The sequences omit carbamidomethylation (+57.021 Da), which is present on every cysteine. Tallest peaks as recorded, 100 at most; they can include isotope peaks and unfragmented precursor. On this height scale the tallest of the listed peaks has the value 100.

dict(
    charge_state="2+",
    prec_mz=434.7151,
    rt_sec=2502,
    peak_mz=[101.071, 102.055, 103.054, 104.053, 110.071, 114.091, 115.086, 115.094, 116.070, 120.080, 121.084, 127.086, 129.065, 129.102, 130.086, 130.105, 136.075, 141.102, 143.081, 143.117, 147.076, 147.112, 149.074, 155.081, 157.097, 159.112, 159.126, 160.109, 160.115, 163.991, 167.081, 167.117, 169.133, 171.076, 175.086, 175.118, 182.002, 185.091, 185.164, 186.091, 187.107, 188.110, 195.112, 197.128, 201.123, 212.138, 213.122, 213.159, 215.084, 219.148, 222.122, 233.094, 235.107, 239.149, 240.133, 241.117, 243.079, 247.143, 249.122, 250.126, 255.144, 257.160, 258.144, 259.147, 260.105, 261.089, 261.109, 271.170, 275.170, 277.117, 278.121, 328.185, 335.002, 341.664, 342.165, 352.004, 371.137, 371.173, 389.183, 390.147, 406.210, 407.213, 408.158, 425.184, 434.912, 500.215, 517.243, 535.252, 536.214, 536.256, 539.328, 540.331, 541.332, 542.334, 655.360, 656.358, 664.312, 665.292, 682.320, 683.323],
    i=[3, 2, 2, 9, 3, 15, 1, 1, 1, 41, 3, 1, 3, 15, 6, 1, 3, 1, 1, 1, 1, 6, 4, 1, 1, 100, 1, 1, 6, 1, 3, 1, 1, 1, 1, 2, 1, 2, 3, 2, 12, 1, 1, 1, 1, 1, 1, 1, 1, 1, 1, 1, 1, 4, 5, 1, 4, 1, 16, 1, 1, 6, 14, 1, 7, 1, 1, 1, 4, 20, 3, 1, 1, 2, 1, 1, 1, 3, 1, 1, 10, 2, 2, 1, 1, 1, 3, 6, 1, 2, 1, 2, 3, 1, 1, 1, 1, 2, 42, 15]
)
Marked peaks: y1 +K at 147.112, y2 +Q at 275.170, y3 +M at 406.210, y4 +E at 535.252, y5 +F at 682.320, y5^2 at 341.664, b2 +SV at 187.107, y1-H2O at 129.102, y1-NH3 at 130.086, y2-H2O at 257.160, y2-NH3 at 258.144, y3-NH3 at 389.183, y4-H2O at 517.243, y5-H2O at 664.312, y5-NH3 at 665.292, a2 at 159.112, internal VF-CO at 219.148, internal EM-CO at 233.094, internal EM-H2O at 243.079, internal VF at 247.143, internal FE-CO at 249.122, internal MQ at 260.105, internal EM at 261.089, internal FE at 277.117, internal FEM-H2O at 390.147, internal FEM at 408.158, internal FEMQ at 536.214, immonium Q at 101.071, immonium E at 102.055, immonium M at 104.053, immonium F at 120.080, immonium F iso1 at 121.084, y1-H2O iso1 at 130.105, a2 iso1 at 160.115, b2 iso1 at 188.110, internal FE-CO iso1 at 250.126, y2-NH3 iso1 at 259.147, internal MQ iso1 at 261.109, internal FE iso1 at 278.121, y5^2 iso1 at 342.165, y3 iso1 at 407.213, y4 iso1 at 536.256, y5 iso1 at 683.323
Top hit: SVFEMQK [0.99]
Mods: none; Molecular formula: C38H61N9O12S; Monoisotopic mass: 867.4160 Da; Share of listed intensity explained: 80%; Bonds covered: 5 of 6

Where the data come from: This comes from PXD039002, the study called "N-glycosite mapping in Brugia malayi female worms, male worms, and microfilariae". Sample source (organism): Brugia malayi. Experimental condition: material: microfilariae; time: microfilariae; treatment: PNGase F deglycosylation in 18O water; extract: total tryptic peptides (no enrichment). Protease: trypsin. These are HCD spectra acquired on Q Exactive.